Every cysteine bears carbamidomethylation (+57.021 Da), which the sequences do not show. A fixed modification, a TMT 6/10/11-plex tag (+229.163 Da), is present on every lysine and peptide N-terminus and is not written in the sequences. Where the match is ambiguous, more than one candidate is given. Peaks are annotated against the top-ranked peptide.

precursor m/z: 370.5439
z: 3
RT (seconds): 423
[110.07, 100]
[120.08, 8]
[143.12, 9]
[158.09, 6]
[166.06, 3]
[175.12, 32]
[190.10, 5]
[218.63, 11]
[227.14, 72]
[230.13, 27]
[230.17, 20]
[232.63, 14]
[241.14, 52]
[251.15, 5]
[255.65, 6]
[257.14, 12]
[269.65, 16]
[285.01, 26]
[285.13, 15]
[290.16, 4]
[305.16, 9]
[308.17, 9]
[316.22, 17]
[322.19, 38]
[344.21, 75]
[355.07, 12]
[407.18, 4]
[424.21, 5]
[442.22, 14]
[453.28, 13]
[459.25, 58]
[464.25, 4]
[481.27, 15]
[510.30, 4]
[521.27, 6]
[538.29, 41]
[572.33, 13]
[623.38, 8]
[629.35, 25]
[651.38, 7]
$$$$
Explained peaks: 175.12 (y1), 322.19 (y2), 459.25 (y3), 230.13 (y3 2+), 572.33 (y4), 629.35 (y5), 344.21 (b1), 481.27 (b2), 241.14 (b2 2+), 538.29 (b3), 269.65 (b3 2+), 651.38 (b4), 158.09 (y1-NH3), 305.16 (y2-NH3), 442.22 (y3-NH3), 464.25 (b2-NH3), 232.63 (b2-NH3 2+), 521.27 (b3-NH3), 316.22 (a1), 453.28 (a2), 510.30 (a3), 623.38 (a4), 251.15 (internal-IH), 257.14 (internal-HF-CO), 285.13 (internal-HF), 308.17 (internal-HGI), 110.07 (immonium H), 120.08 (immonium F), 230.17 (tag ion)
Peptide candidates:
1) NHGIHFR - almost certain
Monoisotopic mass: 1108.6093 Da
Error: +0.5 ppm
Share of listed intensity explained: 81%
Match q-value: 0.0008
Protein: Ribulose bisphosphate carboxylase large chain (rbcL, P00877)
Species: Chlamydomonas reinhardtii
Neutral mass: 1108.610 Da

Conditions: In terms of species, the sample is from Chlamydomonas reinhardtii. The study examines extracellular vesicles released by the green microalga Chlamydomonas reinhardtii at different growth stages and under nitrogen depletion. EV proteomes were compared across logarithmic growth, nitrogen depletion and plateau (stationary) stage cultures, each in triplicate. Experimental condition: material: extracellular vesicles from culture medium. Proteolysis was carried out with trypsin. MS instrument: Orbitrap Fusion | fragmentation: HCD.